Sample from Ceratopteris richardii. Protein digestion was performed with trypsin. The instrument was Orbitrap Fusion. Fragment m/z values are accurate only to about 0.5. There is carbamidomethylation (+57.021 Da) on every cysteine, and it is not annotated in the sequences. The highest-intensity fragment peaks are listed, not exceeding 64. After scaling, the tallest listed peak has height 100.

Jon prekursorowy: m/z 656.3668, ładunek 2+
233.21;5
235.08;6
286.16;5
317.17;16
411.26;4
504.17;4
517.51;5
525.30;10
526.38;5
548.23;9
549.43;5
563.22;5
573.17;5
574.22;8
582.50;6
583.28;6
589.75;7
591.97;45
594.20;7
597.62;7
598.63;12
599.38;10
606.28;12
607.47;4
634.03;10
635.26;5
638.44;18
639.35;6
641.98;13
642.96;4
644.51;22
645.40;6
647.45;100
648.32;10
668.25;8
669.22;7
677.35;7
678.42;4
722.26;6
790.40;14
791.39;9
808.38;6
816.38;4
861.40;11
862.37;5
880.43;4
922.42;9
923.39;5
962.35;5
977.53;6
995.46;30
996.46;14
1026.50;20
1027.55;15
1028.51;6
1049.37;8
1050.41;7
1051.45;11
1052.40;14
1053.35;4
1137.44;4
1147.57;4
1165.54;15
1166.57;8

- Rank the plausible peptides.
  ERPIGDLVDGLK
How sure: secure, 99%

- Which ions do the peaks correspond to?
  647.45 precursor-H2O++; 591.97 y11++; 995.46 b9; 644.51 y6; 1026.50 y10; 317.17 y3; 1027.55 y10 iso1; 1165.54 b11; 996.46 b9 iso1; 1052.40 b10; 525.30 a5; 1166.57 b11 iso1; 668.25 b6; 977.53 b9-H2O; 645.40 y6 iso1; 286.16 b2; 816.38 y8; 1053.35 b10 iso1; 1147.57 b11-H2O; 880.43 b8

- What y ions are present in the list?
  y3, y6, y8, y10 and y11.

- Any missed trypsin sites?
  None.

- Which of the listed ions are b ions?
  b2, b6, b8, b9, b10 and b11.

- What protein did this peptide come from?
  3-phosphoshikimate 1-carboxyvinyltransferase (KP509_01G111800, A0A8T2VGE4), residues 207 to 218.